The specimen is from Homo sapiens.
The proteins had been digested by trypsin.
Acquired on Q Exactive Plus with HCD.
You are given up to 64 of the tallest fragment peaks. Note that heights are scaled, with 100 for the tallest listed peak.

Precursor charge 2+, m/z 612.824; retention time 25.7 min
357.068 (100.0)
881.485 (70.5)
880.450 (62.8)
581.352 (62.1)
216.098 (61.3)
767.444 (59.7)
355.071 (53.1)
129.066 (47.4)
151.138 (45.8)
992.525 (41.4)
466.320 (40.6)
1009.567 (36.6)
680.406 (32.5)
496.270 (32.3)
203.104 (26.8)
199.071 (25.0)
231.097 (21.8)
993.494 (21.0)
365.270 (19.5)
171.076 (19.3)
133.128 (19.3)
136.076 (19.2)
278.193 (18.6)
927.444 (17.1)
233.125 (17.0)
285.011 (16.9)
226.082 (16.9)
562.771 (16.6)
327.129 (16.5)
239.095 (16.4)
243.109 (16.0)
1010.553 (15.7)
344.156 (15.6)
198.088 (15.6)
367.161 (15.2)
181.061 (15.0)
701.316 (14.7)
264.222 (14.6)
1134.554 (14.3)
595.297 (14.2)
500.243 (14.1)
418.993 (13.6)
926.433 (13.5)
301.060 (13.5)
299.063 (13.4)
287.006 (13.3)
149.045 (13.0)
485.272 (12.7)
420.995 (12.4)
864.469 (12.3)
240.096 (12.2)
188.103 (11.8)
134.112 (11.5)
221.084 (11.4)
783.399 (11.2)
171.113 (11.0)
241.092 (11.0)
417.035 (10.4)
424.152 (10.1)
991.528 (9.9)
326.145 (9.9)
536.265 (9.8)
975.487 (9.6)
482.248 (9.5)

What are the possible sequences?
TNQNSVDTTLK[+4.0251] [very high, 99%]

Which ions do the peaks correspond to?
y1-H2O: 133.128
y1-NH3: 134.112
y1: 151.138
a2: 188.103
b2-H2O: 198.088
b2-NH3: 199.071
TT internal: 203.104
b2: 216.098
NQ internal: 243.109
y2: 264.222
b3-H2O: 326.145
b3-NH3: 327.129
b3: 344.156
y3: 365.270
y4: 466.320
y9-H2O 2+: 496.270
y6: 680.406
y7: 767.444
y8-NH3: 864.469
y8: 881.485
y9-H2O: 991.528
y9-NH3: 992.525

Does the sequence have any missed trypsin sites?
There are none.

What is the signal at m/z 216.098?
m/z 216.098 is b2: the first 2 residues (TN), charge 1+.

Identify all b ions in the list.
b2 and b3.

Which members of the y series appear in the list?
y1, y2, y3, y4, y6, y7 and y8.